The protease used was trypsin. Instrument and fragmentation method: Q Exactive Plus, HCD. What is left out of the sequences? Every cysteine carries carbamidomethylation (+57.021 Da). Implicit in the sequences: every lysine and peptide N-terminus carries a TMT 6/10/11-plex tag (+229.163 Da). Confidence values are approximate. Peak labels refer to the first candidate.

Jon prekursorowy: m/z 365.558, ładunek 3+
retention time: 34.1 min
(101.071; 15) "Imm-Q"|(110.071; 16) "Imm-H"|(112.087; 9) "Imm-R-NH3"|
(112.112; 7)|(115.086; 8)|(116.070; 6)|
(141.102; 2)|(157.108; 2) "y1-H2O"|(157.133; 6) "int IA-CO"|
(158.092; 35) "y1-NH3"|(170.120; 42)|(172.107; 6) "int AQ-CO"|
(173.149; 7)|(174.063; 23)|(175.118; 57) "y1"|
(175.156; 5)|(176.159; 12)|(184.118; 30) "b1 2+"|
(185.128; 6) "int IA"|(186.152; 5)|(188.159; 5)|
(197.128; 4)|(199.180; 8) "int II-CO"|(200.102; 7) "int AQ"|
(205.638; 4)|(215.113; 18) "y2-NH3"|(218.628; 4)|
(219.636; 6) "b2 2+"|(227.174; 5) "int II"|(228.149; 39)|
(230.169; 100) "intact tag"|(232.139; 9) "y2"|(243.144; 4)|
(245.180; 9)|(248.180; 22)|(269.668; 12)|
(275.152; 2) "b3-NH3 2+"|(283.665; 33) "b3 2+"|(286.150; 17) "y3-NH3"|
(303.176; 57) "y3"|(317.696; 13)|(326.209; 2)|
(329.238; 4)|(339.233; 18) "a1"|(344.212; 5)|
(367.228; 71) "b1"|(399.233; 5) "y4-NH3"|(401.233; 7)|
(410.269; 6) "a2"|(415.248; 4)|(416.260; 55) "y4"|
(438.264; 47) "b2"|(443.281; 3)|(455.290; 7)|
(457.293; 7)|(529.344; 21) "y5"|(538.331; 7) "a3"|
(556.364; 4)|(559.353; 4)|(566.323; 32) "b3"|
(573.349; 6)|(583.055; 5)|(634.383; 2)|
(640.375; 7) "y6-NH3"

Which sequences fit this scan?
HAQIIAGR (high, 99%)

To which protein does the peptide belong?
Protein deacetylase HDAC6 (Hdac6, Q9Z2V5), residues 631 to 638.

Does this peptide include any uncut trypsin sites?
Missed sites: 0.